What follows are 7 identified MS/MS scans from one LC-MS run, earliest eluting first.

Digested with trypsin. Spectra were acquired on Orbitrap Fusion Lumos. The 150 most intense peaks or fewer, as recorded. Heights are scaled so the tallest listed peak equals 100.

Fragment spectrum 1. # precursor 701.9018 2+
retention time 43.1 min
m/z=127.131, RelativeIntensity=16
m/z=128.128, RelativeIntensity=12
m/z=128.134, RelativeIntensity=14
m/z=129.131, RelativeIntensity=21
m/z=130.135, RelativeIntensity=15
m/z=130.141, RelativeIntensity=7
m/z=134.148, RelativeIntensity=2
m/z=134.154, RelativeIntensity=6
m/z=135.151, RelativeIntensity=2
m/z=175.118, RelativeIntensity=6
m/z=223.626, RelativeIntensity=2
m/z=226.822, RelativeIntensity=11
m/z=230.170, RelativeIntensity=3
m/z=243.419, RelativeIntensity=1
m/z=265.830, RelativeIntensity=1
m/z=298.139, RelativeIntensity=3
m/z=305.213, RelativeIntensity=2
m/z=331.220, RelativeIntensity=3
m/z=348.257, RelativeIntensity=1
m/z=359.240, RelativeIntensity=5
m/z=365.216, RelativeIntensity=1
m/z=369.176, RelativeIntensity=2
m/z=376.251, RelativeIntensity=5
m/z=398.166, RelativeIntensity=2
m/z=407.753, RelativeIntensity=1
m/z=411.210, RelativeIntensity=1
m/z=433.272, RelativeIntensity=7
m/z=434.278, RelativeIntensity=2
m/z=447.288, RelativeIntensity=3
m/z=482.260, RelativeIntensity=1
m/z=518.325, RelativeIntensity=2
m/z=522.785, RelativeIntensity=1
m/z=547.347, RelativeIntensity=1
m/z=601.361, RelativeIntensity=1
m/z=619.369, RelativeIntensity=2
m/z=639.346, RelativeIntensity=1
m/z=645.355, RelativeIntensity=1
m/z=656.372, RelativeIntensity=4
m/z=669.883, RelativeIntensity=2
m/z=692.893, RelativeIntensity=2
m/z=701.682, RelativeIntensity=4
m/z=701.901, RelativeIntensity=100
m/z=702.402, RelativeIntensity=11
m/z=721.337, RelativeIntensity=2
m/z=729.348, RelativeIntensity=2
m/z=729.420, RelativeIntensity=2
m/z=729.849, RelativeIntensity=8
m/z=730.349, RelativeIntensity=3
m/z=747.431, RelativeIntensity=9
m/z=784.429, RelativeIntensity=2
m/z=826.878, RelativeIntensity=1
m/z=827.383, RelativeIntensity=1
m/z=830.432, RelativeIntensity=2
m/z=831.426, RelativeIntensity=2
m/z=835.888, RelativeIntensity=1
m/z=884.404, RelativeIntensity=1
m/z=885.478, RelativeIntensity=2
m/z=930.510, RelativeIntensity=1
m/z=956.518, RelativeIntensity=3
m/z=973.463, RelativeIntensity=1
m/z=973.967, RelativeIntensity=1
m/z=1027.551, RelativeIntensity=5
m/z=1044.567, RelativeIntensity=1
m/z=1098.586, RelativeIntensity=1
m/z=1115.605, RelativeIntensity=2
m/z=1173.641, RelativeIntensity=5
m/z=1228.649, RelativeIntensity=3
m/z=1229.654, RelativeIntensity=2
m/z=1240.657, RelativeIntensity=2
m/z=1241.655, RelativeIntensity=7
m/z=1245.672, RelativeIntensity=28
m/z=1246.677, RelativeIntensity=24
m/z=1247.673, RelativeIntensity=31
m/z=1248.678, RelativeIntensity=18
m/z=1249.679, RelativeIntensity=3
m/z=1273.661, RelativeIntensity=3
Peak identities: 175.118 (y1 +R) | 359.240 (y3 +AL) | 656.372 (y6 +PAE) | 784.429 (y7 +Q) | 885.478 (y8 +T) | 956.518 (y9 +A) | 1027.551 (y10 +A) | 376.251 (b1 +[TMTpro]-A) | 447.288 (b2 +A) | 518.325 (b3 +A) | 619.369 (b4 +T) | 747.431 (b5 +Q) | 1044.567 (b8 +PAE) | 1115.605 (b9 +A) | 639.346 (y6-NH3) | 601.361 (b4-H2O) | 729.420 (b5-H2O) | 348.257 (a1) | 692.893 (prec-H2O(2+)) | 701.901 (prec(2+)) | 298.139 (internal-PAE) | 369.176 (internal-PAEA) | 482.260 (internal-PAEAL) | 305.213 (cleaved tag) | 127.131 (reporter ion) | 128.128 (reporter ion) | 128.134 (reporter ion) | 129.131 (reporter ion) | 130.135 (reporter ion) | 130.141 (reporter ion) | 134.148 (reporter ion) | 134.154 (reporter ion) | 135.151 (reporter ion) | 702.402 (prec(2+) 13C)
Peptide call: [TMTpro]-AAATQPAEALR
Match confidence: 99%
Molecular formula: C54[13C]7H104N16[15N]2O19
Cleavages seen: 8 of 10
Measured neutral mass: 1401.789 Da

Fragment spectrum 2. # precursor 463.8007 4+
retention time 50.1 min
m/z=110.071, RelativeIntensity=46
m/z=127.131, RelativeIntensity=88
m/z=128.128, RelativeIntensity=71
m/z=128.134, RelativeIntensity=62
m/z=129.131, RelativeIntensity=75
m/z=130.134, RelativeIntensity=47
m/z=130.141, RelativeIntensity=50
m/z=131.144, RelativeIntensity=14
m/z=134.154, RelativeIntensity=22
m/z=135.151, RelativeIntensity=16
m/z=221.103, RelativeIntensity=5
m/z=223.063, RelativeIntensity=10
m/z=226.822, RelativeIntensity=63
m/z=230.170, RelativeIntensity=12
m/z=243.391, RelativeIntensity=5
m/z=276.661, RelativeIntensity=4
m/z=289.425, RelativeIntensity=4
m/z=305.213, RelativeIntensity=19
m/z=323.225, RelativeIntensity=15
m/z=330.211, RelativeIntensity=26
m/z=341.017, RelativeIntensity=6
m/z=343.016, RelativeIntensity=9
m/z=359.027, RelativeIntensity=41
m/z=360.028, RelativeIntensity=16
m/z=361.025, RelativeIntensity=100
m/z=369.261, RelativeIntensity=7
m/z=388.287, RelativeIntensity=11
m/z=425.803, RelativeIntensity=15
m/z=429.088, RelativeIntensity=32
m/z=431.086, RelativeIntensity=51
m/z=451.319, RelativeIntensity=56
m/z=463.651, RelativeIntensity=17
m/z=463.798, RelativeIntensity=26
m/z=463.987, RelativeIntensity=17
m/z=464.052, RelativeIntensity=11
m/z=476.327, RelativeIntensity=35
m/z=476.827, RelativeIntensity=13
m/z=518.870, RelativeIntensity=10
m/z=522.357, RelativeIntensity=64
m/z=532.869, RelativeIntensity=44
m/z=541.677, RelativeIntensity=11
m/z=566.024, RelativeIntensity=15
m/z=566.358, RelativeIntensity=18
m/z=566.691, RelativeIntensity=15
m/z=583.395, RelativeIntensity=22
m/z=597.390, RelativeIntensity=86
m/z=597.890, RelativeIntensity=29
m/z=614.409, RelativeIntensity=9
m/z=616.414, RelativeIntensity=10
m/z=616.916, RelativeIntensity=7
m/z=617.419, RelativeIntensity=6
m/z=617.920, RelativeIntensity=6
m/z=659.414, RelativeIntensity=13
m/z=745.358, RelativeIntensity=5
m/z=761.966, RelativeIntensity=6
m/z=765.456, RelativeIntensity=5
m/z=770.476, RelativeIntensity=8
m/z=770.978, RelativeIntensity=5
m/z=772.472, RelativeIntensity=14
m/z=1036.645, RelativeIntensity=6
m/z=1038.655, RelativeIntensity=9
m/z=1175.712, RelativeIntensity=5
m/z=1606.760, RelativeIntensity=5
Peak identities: 451.319 (y1 +K[TMTpro]) | 522.357 (y2 +A) | 659.414 (y3 +H) | 330.211 (y3(2+)) | 369.261 (b1(2+) +[TMTpro]-K[TMTpro]) | 425.803 (b2(2+) +L) | 476.327 (b3(2+) +T) | 532.869 (b4(2+) +L) | 597.390 (b5(2+) +E) | 463.798 (prec(4+)) | 110.071 (imm. H) | 305.213 (cleaved tag) | 127.131 (reporter ion) | 128.128 (reporter ion) | 128.134 (reporter ion) | 129.131 (reporter ion) | 130.134 (reporter ion) | 130.141 (reporter ion) | 131.144 (reporter ion) | 134.154 (reporter ion) | 135.151 (reporter ion) | 464.052 (prec(4+) 13C) | 476.827 (b3(2+) 13C) | 597.890 (b5(2+) 13C)
Peptide call: [TMTpro]-K[TMTpro]LTLEHAK[TMTpro]
Match confidence: 99%
Molecular formula: C66[13C]21H149N15[15N]6O21
Cleavages seen: 7 of 7
Measured neutral mass: 1851.174 Da

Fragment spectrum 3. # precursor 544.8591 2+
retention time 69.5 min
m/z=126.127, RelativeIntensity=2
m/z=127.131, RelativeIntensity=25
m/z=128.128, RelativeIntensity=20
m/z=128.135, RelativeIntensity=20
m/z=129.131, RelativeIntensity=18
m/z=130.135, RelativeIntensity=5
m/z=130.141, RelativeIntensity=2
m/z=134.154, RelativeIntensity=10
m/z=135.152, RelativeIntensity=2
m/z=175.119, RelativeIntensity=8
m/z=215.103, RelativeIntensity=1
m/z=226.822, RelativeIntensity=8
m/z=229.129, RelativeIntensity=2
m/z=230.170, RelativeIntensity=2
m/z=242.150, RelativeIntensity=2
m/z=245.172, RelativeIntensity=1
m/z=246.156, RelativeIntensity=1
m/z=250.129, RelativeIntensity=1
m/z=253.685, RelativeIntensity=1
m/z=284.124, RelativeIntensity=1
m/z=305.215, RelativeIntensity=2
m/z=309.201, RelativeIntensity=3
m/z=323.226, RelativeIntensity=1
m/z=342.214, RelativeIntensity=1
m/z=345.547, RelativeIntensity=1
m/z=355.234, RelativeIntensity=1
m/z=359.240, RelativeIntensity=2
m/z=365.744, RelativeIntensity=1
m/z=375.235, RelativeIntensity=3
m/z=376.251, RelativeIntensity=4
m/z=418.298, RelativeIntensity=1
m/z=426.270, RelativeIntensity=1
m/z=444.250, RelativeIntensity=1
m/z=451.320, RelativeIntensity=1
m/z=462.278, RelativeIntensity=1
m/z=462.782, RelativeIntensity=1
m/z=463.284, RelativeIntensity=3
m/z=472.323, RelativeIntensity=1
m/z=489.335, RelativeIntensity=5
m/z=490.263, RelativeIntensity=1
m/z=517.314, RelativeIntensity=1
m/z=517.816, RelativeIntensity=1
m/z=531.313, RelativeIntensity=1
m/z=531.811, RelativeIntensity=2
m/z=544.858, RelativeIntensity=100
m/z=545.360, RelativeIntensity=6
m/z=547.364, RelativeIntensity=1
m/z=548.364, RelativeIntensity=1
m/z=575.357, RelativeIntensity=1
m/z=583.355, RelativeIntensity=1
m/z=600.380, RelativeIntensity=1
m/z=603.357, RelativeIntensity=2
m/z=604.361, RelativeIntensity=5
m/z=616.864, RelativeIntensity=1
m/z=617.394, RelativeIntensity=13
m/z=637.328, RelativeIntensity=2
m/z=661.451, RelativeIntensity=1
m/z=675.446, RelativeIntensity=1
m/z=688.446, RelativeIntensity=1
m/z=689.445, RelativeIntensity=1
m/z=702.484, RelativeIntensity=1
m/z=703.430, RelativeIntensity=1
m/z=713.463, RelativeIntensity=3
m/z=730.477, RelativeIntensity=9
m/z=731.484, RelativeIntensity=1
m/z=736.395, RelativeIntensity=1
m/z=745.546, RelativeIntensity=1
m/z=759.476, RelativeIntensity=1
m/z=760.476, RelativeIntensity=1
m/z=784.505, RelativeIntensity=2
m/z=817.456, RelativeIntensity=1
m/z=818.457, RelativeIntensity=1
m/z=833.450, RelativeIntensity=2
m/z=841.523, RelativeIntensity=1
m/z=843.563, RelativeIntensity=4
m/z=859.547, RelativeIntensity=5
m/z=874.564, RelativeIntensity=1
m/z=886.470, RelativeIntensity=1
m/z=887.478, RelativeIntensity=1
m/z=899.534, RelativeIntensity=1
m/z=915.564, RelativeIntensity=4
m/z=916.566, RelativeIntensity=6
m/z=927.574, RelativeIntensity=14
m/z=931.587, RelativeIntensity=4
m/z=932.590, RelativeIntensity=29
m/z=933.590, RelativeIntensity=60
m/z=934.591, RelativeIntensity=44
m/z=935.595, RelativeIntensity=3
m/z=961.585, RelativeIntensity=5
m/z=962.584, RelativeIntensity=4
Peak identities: 175.119 (y1 +R) | 246.156 (y2 +A) | 359.240 (y3 +L) | 472.323 (y4 +L) | 600.380 (y5 +Q) | 713.463 (y6 +L) | 376.251 (b1 +[TMTpro]-A) | 489.335 (b2 +L) | 617.394 (b3 +Q) | 730.477 (b4 +L) | 843.563 (b5 +L) | 229.129 (y2-NH3) | 342.214 (y3-NH3) | 583.355 (y5-NH3) | 702.484 (a4) | 544.858 (prec(2+)) | 355.234 (internal-LQL) | 426.270 (internal-QLLA) | 305.215 (cleaved tag) | 126.127 (reporter ion) | 127.131 (reporter ion) | 128.128 (reporter ion) | 128.135 (reporter ion) | 129.131 (reporter ion) | 130.135 (reporter ion) | 130.141 (reporter ion) | 134.154 (reporter ion) | 135.152 (reporter ion) | 545.360 (prec(2+) 13C) | 731.484 (b4 13C)
Peptide call: [TMTpro]-ALQLLAR
Match confidence: 99%
Molecular formula: C43[13C]7H90N12[15N]2O12
Cleavages seen: 6 of 6
Measured neutral mass: 1087.704 Da

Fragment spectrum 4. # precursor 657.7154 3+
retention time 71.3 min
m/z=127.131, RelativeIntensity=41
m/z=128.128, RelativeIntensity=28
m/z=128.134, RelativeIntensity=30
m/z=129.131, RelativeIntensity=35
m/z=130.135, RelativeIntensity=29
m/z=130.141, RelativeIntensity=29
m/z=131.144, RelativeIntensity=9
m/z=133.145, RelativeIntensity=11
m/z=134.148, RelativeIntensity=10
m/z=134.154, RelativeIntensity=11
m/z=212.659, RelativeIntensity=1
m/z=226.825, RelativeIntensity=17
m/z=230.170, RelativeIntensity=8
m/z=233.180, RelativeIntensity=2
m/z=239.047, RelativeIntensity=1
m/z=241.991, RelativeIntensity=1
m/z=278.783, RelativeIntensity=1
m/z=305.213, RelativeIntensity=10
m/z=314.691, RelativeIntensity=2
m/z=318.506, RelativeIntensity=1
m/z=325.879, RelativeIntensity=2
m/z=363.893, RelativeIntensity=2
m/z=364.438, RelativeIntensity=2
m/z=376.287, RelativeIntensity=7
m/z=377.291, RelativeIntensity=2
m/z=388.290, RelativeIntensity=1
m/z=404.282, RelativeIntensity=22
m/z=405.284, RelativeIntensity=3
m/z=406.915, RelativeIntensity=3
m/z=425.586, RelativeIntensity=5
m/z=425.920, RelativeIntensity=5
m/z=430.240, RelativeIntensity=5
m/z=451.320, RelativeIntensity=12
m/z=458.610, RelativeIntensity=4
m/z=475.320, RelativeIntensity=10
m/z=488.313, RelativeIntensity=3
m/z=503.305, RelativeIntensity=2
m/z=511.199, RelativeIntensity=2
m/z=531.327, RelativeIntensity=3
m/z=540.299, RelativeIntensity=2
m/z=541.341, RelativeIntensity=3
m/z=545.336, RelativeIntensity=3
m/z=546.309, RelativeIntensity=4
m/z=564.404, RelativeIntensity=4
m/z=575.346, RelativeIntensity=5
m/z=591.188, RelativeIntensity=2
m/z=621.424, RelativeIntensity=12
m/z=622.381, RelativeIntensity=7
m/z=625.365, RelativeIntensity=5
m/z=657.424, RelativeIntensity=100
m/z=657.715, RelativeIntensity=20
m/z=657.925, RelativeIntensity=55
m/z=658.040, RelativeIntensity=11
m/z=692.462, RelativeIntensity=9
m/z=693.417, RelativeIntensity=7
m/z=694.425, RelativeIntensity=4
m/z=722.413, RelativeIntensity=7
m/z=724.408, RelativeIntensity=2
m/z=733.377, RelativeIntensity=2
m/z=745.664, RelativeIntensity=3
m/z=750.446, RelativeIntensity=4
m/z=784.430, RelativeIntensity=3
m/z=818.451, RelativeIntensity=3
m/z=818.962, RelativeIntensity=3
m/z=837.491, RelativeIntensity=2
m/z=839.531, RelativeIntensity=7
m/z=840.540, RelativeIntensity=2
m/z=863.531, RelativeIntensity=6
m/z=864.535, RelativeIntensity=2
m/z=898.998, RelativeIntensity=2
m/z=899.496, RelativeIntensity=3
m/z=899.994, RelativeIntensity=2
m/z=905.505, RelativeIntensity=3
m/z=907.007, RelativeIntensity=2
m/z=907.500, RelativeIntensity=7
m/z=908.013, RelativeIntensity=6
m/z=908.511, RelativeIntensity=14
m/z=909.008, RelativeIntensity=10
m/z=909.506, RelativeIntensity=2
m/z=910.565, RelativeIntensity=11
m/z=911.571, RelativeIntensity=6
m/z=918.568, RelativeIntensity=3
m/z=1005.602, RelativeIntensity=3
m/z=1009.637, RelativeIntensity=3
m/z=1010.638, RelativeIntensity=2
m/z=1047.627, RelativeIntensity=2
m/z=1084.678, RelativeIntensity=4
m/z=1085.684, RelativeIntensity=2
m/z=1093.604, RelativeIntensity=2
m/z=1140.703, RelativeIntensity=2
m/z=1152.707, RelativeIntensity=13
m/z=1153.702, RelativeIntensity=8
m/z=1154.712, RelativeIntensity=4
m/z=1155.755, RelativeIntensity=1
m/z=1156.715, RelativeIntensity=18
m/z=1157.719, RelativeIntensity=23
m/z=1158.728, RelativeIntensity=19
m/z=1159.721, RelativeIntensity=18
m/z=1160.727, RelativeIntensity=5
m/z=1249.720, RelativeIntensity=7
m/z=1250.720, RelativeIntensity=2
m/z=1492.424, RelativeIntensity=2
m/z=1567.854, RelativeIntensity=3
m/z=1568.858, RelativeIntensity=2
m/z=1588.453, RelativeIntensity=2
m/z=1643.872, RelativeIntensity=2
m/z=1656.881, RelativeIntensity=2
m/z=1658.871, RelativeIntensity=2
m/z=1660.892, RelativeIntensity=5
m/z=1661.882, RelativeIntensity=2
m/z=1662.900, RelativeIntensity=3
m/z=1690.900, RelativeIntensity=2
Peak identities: 918.568 (y5) | 1005.602 (y6 +S) | 503.305 (y6(2+)) | 1249.720 (y8 +PF) | 625.365 (y8(2+)) | 1567.854 (y11 +GNF) | 784.430 (y11(2+)) | 404.282 (b1 +[TMTpro]-V) | 575.346 (b3 +GN) | 722.413 (b4 +F) | 376.287 (a1) | 657.715 (prec(3+)) | 305.213 (cleaved tag) | 127.131 (reporter ion) | 128.128 (reporter ion) | 128.134 (reporter ion) | 129.131 (reporter ion) | 130.135 (reporter ion) | 130.141 (reporter ion) | 131.144 (reporter ion) | 133.145 (reporter ion) | 134.148 (reporter ion) | 134.154 (reporter ion) | 377.291 (a1 13C) | 405.284 (b1 13C) | 1250.720 (y8 13C) | 1568.858 (y11 13C)
Peptide call: [TMTpro]-VGNFPFSPVK[TMTpro]DR
Match confidence: 99%
Molecular formula: C79[13C]14H145N19[15N]4O23
Cleavages seen: 5 of 11
Measured neutral mass: 1970.124 Da
Likely interfering peptide: [TMTpro]-VAFAGLK[TMTpro] (2+), giving 451.320 (y1) | 475.320 (b2) | 564.404 (y2) | 621.424 (y3) | 692.462 (y4) | 750.446 (b5) | 839.531 (y5) | 863.531 (b6) | 910.565 (y6)

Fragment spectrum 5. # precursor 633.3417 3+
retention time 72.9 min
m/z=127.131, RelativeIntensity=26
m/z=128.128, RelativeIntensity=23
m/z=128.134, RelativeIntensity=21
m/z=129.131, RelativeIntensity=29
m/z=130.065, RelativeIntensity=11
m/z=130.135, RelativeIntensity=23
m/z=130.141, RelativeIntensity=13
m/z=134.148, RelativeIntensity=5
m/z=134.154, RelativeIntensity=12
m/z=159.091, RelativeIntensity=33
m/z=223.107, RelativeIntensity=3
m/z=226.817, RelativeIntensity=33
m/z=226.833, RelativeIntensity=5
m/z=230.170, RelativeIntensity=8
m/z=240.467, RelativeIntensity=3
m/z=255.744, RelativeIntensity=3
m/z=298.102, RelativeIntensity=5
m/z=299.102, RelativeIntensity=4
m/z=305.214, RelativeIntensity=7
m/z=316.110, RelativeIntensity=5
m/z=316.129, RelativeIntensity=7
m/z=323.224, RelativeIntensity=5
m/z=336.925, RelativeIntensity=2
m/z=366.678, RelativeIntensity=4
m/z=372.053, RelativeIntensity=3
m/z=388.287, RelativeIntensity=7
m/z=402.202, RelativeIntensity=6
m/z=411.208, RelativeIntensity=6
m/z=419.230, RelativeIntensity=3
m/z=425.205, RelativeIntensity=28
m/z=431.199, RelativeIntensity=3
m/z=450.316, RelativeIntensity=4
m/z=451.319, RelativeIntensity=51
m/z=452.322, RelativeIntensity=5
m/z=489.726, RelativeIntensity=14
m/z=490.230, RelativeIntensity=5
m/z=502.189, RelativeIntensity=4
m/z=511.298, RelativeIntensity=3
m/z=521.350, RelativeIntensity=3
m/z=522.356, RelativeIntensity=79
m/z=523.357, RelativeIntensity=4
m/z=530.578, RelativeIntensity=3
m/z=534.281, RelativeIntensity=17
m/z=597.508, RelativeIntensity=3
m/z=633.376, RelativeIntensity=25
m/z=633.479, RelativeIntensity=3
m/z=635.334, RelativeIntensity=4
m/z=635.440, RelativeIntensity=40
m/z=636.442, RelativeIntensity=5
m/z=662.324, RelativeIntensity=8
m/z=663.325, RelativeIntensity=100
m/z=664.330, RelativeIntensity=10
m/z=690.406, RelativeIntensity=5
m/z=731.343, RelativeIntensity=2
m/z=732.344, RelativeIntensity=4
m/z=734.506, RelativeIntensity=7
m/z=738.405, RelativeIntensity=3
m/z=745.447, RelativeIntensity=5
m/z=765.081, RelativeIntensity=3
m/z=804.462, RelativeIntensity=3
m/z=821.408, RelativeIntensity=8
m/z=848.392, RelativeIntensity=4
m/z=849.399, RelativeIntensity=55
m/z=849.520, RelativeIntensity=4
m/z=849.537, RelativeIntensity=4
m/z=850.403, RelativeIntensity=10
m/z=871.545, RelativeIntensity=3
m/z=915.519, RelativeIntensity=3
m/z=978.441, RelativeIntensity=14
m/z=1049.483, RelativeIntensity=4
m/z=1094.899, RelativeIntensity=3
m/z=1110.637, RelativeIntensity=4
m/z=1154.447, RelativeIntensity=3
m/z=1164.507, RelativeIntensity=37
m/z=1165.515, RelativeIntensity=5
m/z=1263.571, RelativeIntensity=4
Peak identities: 451.319 (y1 +K[TMTpro]) | 522.356 (y2 +A) | 635.440 (y3 +L) | 734.506 (y4 +V) | 849.537 (y5 +D) | 534.281 (b3 +[TMTpro]-GGD) | 663.325 (b4 +E) | 849.399 (b5 +W) | 978.441 (b6 +E) | 1049.483 (b7 +A) | 1164.507 (b8 +D) | 1263.571 (b9 +V) | 635.334 (a4) | 821.408 (a5) | 298.102 (internal-EAD-H2O) | 316.110 (internal-EAD) | 316.129 (internal-EW) | 502.189 (internal-WEAD) | 159.091 (imm. W) | 305.214 (cleaved tag) | 127.131 (reporter ion) | 128.128 (reporter ion) | 128.134 (reporter ion) | 129.131 (reporter ion) | 130.135 (reporter ion) | 130.141 (reporter ion) | 134.148 (reporter ion) | 134.154 (reporter ion) | 452.322 (y1 13C) | 523.357 (y2 13C) | 636.442 (y3 13C) | 664.330 (b4 13C) | 850.403 (b5 13C) | 1165.515 (b8 13C)
Peptide call: [TMTpro]-GGDEWEADVLAK[TMTpro]
Match confidence: 99%
Molecular formula: C72[13C]14H134N16[15N]4O27
Cleavages seen: 9 of 11
Measured neutral mass: 1897.003 Da

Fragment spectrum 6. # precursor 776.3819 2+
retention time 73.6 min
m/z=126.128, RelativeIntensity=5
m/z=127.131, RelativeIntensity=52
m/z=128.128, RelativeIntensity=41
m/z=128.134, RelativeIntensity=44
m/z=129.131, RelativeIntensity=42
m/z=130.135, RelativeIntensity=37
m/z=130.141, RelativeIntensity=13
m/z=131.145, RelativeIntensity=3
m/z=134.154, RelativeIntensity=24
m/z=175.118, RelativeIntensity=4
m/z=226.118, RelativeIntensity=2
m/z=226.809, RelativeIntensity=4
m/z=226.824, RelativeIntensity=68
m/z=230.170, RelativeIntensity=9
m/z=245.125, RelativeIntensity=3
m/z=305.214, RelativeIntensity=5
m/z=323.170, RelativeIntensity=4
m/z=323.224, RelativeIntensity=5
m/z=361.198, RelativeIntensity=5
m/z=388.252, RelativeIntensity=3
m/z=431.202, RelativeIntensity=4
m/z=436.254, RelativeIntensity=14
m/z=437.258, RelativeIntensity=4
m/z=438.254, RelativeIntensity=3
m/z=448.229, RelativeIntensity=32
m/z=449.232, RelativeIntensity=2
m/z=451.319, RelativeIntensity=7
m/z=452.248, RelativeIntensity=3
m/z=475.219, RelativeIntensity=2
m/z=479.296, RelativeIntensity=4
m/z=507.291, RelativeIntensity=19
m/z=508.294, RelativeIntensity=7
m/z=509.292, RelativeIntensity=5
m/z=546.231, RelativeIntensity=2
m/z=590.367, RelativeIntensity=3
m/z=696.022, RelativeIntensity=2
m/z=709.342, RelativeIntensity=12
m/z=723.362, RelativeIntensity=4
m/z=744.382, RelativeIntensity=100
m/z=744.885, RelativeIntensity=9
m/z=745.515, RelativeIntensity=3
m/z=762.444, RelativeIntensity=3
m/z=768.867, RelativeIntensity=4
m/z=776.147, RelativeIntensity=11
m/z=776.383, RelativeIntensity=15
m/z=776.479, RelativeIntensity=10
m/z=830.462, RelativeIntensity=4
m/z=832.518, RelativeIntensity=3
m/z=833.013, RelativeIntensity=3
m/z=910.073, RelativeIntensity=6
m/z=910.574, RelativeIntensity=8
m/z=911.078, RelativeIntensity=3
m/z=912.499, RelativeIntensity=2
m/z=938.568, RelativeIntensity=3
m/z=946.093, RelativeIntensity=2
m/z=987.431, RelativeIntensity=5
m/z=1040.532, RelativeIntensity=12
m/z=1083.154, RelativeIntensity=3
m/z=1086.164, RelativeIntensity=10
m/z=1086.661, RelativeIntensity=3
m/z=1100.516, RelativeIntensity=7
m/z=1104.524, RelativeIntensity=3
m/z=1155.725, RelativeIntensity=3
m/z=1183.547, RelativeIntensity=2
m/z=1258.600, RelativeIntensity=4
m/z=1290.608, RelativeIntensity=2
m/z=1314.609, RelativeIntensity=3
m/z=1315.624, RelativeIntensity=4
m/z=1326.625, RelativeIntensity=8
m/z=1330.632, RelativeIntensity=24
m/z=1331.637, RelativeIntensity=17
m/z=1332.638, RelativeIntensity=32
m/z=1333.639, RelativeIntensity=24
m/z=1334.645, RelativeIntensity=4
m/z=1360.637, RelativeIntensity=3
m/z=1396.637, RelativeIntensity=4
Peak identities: 175.118 (y1 +R) | 448.229 (y3 +WS) | 987.431 (y8) | 1100.516 (y9 +L) | 452.248 (b1 +[TMTpro]-M[Oxidation]) | 1104.524 (b7) | 1290.608 (b8 +W) | 245.125 (y2-NH3) | 431.202 (y3-NH3) | 546.231 (y4-NH3) | 762.444 (b5-CH4SO) | 1040.532 (b7-CH4SO) | 744.382 (prec-CH4SO(2+)) | 776.383 (prec(2+)) | 305.214 (cleaved tag) | 126.128 (reporter ion) | 127.131 (reporter ion) | 128.128 (reporter ion) | 128.134 (reporter ion) | 129.131 (reporter ion) | 130.135 (reporter ion) | 130.141 (reporter ion) | 131.145 (reporter ion) | 134.154 (reporter ion) | 449.232 (y3 13C) | 744.885 (prec-CH4SO(2+) 13C)
Peptide call: [TMTpro]-M[Oxidation]LGFGYDWSR
Match confidence: 90%
Molecular formula: C65[13C]7H103N15[15N]2O19S
Cleavages seen: 5 of 9
Measured neutral mass: 1550.749 Da

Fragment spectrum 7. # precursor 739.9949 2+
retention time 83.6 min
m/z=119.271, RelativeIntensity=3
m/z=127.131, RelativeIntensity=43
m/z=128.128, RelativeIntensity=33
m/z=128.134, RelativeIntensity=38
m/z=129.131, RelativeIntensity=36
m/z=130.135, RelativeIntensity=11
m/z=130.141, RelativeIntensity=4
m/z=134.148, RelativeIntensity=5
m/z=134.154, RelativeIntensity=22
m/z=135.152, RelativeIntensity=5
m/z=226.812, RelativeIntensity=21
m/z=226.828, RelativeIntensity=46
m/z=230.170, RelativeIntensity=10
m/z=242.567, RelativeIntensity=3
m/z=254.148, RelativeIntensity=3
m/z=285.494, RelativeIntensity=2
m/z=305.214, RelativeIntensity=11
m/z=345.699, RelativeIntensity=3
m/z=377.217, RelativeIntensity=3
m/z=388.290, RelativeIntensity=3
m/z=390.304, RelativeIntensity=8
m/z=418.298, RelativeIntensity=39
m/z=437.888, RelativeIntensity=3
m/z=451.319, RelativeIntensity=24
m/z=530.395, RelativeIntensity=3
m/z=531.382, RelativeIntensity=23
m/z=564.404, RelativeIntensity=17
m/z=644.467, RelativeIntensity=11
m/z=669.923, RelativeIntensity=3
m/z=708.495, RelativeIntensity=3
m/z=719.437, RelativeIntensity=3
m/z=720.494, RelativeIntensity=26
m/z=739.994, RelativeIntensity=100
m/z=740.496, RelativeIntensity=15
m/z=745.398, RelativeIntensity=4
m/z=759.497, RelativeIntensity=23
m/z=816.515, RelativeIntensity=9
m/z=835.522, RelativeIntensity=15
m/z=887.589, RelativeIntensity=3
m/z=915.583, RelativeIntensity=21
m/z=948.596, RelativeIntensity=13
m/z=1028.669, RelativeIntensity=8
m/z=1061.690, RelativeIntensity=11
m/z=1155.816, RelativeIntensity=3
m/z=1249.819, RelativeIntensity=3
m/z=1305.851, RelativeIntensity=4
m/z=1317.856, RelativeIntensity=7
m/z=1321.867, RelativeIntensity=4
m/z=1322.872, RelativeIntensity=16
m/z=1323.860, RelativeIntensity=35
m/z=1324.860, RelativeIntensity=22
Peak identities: 451.319 (y1 +K[TMTpro]) | 564.404 (y2 +L) | 720.494 (y4 +GV) | 835.522 (y5 +D) | 1061.690 (y7 +II) | 418.298 (b1 +[TMTpro]-L) | 531.382 (b2 +I) | 644.467 (b3 +I) | 759.497 (b4 +D) | 816.515 (b5 +G) | 915.583 (b6 +V) | 1028.669 (b7 +L) | 390.304 (a1) | 887.589 (a6) | 739.994 (prec(2+)) | 305.214 (cleaved tag) | 127.131 (reporter ion) | 128.128 (reporter ion) | 128.134 (reporter ion) | 129.131 (reporter ion) | 130.135 (reporter ion) | 130.141 (reporter ion) | 134.148 (reporter ion) | 134.154 (reporter ion) | 135.152 (reporter ion) | 740.496 (prec(2+) 13C)
Peptide call: [TMTpro]-LIIDGVLK[TMTpro]
Match confidence: 99%
Molecular formula: C57[13C]14H125N11[15N]4O17
Cleavages seen: 7 of 7
Measured neutral mass: 1477.975 Da